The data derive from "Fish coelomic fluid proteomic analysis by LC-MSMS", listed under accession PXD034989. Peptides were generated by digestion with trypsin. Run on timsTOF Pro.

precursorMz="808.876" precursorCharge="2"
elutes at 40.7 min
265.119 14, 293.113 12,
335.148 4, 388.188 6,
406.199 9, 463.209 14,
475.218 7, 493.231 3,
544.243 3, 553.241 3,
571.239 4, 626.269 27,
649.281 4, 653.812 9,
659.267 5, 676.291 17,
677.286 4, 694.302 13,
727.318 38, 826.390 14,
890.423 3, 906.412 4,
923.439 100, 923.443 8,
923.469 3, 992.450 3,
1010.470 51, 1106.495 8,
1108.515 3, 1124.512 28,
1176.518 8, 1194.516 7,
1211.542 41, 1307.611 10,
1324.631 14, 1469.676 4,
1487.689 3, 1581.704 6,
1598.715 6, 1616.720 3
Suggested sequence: EYLSNSPVTYQC[Carbamidomethyl]R (high, 99%)
Modifications: carbamidomethylation on C12; Matched intensity: 89%; Backbone bonds with an ion: 11 of 12; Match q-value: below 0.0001
Peak labels:
265.119 14 [a2], 293.113 12 [b2],
335.148 4 [y2], 388.188 6 [b3-H2O],
406.199 9 [b3], 463.209 14 [y3],
475.218 7 [b4-H2O], 493.231 3 [b4],
544.243 3 [none], 553.241 3 [none],
571.239 4 [none], 626.269 27 [y4],
649.281 4 [none], 653.812 9 [y11-H2O²⁺],
659.267 5 [none], 676.291 17 [b6-H2O],
677.286 4 [none], 694.302 13 [b6],
727.318 38 [y5], 826.390 14 [y6],
890.423 3 [b8], 906.412 4 [y7-NH3],
923.439 100 [y7], 923.443 8 [none],
923.469 3 [none], 992.450 3 [y8-H2O],
1010.470 51 [y8], 1106.495 8 [y9-H2O],
1108.515 3 [none], 1124.512 28 [y9],
1176.518 8 [none], 1194.516 7 [y10-NH3],
1211.542 41 [y10], 1307.611 10 [y11-NH3],
1324.631 14 [y11], 1469.676 4 [y12-H2O],
1487.689 3 [y12], 1581.704 6 [none],
1598.715 6 [none], 1616.720 3 [none]